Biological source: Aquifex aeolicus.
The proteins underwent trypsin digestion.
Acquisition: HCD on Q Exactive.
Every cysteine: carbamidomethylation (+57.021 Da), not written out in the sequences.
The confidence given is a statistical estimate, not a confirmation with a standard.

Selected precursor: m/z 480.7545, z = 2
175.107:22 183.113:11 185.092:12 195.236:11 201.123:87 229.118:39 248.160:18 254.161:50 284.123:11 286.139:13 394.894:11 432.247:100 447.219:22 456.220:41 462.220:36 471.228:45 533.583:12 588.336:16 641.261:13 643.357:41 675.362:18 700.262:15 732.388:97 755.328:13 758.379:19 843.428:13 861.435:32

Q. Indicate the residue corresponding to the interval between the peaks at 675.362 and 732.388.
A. A gap of 57.026 fits glycine (G), residue mass 57.021.

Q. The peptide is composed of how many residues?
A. Number of residues: 10.

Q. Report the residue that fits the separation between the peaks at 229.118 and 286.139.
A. Spacing 57.021 -> glycine (G), residue mass 57.021.

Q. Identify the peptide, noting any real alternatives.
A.
- VEGSGVPSTK, 99%

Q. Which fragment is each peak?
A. int(PS) = 185.092; a2+ = 201.123; b2+ = 229.118; y2+ = 248.160; b3+ = 286.139; y4+ = 432.247; y6+ = 588.336; y7+ = 675.362; y8+ = 732.388; y9-H2O+ = 843.428; y9+ = 861.435

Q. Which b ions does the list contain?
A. b2 and b3.

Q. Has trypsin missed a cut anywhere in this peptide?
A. No, none.

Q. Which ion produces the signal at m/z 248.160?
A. That's y2+ at m/z 248.160, in other words the last 2 residues (TK), charge 1+.

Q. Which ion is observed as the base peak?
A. Assignment for m/z 432.247: y4+, i.e. the last 4 residues (PSTK), charge 1+.